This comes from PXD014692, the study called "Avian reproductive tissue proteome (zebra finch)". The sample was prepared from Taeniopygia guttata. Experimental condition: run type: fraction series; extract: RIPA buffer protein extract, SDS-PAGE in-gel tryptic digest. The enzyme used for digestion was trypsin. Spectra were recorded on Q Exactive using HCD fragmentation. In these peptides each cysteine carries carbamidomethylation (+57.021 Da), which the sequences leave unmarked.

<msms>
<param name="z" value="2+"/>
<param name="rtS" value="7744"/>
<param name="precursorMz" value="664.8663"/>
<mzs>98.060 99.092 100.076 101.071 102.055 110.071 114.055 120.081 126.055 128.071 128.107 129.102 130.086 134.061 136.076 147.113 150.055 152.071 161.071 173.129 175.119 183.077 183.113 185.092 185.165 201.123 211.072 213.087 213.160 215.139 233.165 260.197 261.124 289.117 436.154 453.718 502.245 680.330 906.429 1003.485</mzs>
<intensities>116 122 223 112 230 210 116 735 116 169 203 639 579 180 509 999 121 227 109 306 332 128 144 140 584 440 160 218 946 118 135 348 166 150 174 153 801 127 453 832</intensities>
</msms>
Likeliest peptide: LVIPPELGYGDR [90%]
Modifications: none
Precursor error: +3.3 ppm
Matched intensity: 40%
Bonds covered: 5 of 11
Source protein: peptidylprolyl isomerase (FKBP2, A0A674HMQ9)
Residues: 100-111
Taxon: Taeniopygia guttata
Observed mass: 1327.718 Da
Order not fixed by the main ion series: L1-V2, P5-E6, L7-D11
Assigned peaks: 213.160 -> b2 | 1003.485 -> y9 | 502.245 -> y9^2 | 185.165 -> a2 | 136.076 -> Imm-Y | 906.429 -> y8 | 175.119 -> y1 | 102.055 -> Imm-E | 453.718 -> y8^2 | 680.330 -> y6